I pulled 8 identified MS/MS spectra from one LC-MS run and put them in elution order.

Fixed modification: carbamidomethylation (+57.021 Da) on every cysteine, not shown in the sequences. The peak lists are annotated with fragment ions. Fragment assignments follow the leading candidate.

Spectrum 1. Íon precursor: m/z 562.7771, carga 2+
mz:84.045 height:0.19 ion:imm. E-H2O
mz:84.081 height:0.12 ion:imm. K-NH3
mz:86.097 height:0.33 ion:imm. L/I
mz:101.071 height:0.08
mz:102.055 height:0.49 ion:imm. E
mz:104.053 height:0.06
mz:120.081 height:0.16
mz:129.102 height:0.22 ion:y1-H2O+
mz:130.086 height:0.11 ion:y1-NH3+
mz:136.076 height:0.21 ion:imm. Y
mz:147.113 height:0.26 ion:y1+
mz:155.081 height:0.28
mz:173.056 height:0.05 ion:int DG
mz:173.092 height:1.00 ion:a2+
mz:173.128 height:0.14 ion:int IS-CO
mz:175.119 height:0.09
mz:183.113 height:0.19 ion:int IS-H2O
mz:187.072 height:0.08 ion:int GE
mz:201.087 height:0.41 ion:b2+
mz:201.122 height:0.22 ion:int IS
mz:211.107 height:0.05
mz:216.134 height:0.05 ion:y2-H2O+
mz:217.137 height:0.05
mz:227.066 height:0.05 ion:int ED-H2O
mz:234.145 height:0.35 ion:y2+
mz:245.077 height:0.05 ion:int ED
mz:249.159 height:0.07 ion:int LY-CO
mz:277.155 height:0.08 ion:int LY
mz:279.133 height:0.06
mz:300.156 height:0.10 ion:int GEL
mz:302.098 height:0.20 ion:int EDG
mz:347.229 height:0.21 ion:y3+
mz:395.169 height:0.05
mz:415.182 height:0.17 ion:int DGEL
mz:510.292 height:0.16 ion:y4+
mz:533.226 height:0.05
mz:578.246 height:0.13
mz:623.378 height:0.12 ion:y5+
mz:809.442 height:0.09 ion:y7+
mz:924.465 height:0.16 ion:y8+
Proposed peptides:
#1 AEDGELYISK 0.99
Calculated mass: 1123.5397 Da
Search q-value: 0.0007
Measured neutral mass: 1123.540 Da

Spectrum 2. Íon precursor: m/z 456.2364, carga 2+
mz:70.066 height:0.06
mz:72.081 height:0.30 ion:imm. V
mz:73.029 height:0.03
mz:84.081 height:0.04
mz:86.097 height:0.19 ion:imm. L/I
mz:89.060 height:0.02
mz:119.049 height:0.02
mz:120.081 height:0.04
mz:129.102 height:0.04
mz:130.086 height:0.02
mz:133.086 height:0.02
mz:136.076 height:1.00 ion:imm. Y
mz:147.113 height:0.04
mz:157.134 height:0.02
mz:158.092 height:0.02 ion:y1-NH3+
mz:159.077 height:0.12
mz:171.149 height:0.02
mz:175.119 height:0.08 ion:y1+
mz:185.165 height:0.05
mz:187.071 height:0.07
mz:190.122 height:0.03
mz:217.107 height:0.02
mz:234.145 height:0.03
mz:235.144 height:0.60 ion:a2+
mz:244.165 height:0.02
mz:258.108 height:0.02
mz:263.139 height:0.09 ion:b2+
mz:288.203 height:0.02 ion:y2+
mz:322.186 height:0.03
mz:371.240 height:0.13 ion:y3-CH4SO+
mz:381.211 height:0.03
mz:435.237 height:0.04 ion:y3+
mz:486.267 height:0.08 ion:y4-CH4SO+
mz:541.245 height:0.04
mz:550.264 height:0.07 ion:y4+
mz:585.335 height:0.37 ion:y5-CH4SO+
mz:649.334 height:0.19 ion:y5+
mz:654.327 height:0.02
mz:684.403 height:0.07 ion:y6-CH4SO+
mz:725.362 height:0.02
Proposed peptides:
#1 YVVDM[Oxidation]IR 0.99
Calculated mass: 910.4582 Da
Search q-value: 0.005
Measured neutral mass: 910.458 Da

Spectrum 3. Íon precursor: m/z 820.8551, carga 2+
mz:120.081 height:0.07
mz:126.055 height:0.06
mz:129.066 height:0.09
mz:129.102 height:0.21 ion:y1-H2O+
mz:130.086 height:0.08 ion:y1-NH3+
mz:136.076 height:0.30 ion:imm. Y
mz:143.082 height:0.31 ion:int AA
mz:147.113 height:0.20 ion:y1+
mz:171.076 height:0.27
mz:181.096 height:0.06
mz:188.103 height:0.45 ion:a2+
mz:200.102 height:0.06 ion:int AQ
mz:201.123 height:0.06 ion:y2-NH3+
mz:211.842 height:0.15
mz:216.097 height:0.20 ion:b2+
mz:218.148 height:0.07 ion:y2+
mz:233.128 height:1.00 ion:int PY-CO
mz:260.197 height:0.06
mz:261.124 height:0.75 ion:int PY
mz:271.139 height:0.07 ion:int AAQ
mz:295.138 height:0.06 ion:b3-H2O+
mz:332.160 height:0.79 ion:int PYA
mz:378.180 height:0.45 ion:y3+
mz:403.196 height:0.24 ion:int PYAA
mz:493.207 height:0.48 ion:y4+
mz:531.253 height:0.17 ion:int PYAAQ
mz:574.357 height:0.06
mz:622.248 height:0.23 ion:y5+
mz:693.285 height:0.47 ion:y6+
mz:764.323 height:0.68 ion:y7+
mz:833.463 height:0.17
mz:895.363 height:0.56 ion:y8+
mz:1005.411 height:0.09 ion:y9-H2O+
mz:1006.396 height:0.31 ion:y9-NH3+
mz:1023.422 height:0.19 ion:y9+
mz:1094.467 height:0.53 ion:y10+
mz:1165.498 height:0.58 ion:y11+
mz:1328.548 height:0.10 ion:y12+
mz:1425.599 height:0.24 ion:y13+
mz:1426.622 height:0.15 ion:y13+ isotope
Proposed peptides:
#1 NTPYAAQMAAEDCAK 0.99
Calculated mass: 1639.6970 Da
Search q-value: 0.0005
Measured neutral mass: 1639.696 Da

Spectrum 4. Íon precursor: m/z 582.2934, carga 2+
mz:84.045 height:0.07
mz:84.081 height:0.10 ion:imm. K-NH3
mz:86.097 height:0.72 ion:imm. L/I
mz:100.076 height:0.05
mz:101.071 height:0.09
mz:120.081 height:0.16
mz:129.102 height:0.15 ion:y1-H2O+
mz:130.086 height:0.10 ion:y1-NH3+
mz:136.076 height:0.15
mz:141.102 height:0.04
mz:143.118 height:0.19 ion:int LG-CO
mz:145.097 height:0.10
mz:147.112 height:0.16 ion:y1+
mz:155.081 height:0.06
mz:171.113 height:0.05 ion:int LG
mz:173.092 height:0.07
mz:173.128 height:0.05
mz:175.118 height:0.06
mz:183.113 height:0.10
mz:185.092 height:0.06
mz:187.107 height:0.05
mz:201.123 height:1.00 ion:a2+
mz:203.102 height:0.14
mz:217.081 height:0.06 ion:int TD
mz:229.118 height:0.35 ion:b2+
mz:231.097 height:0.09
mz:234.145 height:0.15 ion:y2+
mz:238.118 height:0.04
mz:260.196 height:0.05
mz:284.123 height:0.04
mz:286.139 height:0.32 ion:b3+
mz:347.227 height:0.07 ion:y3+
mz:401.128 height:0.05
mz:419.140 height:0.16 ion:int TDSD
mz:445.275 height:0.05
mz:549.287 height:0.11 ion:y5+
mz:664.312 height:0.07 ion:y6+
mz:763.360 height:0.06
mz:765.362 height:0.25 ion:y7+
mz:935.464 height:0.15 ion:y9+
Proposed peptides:
#1 DLGITDSDISK 0.99
Calculated mass: 1162.5717 Da
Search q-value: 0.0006
Measured neutral mass: 1162.572 Da

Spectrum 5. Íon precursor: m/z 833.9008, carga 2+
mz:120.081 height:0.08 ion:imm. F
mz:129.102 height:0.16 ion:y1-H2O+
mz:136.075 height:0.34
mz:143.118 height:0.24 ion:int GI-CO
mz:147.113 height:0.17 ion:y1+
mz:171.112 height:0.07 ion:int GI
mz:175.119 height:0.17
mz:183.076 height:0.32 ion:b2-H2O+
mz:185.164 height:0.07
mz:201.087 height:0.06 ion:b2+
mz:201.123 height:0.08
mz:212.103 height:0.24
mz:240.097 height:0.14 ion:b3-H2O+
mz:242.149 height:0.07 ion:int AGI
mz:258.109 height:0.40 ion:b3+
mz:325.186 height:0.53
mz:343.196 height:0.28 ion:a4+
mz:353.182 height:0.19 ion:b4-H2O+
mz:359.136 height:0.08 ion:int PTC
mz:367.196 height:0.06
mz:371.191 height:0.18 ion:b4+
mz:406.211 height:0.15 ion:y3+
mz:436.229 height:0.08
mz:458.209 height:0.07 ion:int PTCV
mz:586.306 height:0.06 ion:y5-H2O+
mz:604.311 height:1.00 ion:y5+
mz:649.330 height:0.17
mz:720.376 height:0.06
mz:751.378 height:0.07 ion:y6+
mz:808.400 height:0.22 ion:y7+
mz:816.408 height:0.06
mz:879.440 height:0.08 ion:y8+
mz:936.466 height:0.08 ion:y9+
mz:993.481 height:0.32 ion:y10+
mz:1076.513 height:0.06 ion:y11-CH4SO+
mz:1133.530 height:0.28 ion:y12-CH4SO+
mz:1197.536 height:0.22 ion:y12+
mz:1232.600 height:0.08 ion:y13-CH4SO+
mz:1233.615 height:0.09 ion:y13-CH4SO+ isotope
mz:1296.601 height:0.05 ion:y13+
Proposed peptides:
#1 EAGIVGM[Oxidation]GGAGFPTCVK 0.99
Calculated mass: 1665.7855 Da
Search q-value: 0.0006
Measured neutral mass: 1665.787 Da

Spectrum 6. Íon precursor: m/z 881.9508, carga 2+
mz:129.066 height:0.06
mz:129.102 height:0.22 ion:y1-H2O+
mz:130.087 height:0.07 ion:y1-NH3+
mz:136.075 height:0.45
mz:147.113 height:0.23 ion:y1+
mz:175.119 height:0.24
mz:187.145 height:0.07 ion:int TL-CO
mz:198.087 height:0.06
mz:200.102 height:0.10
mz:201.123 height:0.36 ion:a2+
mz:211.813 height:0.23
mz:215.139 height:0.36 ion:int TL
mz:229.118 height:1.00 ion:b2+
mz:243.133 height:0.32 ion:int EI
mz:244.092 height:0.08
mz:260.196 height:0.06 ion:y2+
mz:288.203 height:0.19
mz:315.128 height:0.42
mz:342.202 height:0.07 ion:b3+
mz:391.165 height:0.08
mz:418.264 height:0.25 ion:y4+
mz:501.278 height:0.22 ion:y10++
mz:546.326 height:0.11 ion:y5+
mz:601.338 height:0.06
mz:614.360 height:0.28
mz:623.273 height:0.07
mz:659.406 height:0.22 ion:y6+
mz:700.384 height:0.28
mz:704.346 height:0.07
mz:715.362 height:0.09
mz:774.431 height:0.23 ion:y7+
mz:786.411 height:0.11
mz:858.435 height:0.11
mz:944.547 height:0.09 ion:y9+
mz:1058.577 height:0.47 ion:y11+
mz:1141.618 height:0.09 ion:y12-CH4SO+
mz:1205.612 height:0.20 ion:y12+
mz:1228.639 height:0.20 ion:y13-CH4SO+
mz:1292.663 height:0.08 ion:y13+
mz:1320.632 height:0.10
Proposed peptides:
#1 VEIESM[Oxidation]GGGIDIQGTLK 0.99
Calculated mass: 1761.8819 Da
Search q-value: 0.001
Measured neutral mass: 1761.887 Da

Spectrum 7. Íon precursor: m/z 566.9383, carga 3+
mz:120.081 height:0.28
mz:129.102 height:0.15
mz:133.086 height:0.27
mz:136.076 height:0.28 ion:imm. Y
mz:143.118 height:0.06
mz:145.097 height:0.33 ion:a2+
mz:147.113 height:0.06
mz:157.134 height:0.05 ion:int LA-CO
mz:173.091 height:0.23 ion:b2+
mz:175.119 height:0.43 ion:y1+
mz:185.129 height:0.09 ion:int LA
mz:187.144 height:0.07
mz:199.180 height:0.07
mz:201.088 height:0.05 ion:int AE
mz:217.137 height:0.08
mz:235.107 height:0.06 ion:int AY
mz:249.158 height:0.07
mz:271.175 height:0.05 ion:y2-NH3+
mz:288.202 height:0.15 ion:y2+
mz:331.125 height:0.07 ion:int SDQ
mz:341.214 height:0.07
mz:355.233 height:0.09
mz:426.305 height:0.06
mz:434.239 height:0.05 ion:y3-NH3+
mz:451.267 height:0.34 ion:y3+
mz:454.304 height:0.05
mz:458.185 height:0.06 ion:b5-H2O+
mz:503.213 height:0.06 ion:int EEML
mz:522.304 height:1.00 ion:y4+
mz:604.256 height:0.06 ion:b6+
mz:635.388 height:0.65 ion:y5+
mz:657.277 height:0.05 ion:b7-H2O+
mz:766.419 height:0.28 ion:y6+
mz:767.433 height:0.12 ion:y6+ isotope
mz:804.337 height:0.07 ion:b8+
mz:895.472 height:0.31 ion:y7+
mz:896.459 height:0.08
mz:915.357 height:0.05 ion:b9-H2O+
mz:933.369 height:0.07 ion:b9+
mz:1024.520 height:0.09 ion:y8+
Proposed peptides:
#1 TATSDQAEEMLAYIR 0.99
Calculated mass: 1697.7931 Da
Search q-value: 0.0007
Measured neutral mass: 1697.793 Da

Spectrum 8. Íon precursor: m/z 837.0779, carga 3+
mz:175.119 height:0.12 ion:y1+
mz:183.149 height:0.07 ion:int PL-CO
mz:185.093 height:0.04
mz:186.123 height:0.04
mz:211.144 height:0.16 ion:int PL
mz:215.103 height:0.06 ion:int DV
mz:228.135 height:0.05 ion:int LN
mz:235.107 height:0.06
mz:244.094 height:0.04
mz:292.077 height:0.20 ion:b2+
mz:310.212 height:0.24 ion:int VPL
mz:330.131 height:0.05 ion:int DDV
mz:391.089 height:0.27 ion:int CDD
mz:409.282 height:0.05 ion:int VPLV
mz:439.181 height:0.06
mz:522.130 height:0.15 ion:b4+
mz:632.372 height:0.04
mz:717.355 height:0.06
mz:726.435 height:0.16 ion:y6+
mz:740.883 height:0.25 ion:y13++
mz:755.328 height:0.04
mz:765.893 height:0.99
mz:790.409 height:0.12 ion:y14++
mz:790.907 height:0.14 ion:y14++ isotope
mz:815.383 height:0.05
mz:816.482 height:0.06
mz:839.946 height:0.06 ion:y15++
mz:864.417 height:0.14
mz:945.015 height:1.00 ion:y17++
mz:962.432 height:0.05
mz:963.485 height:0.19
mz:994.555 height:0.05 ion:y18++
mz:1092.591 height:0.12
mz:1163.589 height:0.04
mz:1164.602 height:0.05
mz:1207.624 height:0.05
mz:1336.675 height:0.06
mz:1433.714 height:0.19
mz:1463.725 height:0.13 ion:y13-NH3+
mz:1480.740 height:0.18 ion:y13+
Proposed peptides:
#1 MCDDVPLVVPEVNAEDALNRPR 0.90
Calculated mass: 2508.2101 Da
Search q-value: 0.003
Measured neutral mass: 2508.212 Da

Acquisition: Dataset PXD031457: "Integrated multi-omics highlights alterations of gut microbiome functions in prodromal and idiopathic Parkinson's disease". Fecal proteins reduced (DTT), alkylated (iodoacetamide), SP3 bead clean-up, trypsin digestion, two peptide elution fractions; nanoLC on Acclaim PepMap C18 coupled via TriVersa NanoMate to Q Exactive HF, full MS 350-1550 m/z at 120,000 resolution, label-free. The sample: organism: human gut metagenome; material: feces. Digestion of the proteins employed trypsin. The spectra were recorded on Q Exactive HF.